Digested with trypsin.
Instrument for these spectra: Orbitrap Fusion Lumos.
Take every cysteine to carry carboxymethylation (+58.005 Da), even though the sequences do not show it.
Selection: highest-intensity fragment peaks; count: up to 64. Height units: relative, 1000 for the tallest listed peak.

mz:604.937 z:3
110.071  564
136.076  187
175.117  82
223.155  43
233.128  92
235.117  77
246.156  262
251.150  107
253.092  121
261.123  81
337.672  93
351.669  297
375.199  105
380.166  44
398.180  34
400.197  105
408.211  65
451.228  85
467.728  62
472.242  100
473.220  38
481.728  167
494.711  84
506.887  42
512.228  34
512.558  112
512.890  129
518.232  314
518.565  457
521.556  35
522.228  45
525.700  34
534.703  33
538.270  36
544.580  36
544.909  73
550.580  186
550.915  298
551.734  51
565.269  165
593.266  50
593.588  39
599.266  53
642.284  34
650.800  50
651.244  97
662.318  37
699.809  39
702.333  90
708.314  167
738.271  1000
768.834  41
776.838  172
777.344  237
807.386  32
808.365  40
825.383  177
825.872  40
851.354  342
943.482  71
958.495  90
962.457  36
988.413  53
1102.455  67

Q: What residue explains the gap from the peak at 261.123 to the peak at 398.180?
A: Between the peaks lies a gap of 137.057, matching histidine (H), for which the residue mass is 137.059.

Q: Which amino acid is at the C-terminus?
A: R, that is, arginine.

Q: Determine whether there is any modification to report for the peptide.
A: No modification to report.

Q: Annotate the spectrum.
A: 738.271 = y6; 110.071 = immonium H; 518.565 = y13^3+i; 851.354 = y7; 518.232 = y13^3; 550.915 = y14^3+i; 246.156 = y2; 777.344 = y13^2+i; 136.076 = immonium Y; 550.580 = y14^3; 825.383 = b7; 776.838 = y13^2; 708.314 = y12^2; 481.728 = b8^2; 253.092 = internal-HD; 251.150 = internal-HL; 375.199 = y3; 651.244 = y5; 233.128 = a2; 451.228 = internal-HDVV; 494.711 = y8^2; 175.117 = y1; 261.123 = b2; 235.117 = internal-PH; 1102.455 = y9; 599.266 = prec-17^3; 988.413 = y8; 551.734 = y9^2; 650.800 = y11^2; 380.166 = b3-18; 223.155 = internal-HL-28; 808.365 = b7-17; 699.809 = y12-17^2; 473.220 = b8-17^2; 538.270 = b9^2; 962.457 = b8; 398.180 = b3; 642.284 = y11-17^2; 807.386 = b7-18

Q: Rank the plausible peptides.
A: YPHDVVNHLSCDEAR
P(correct): 99%
Close rivals: -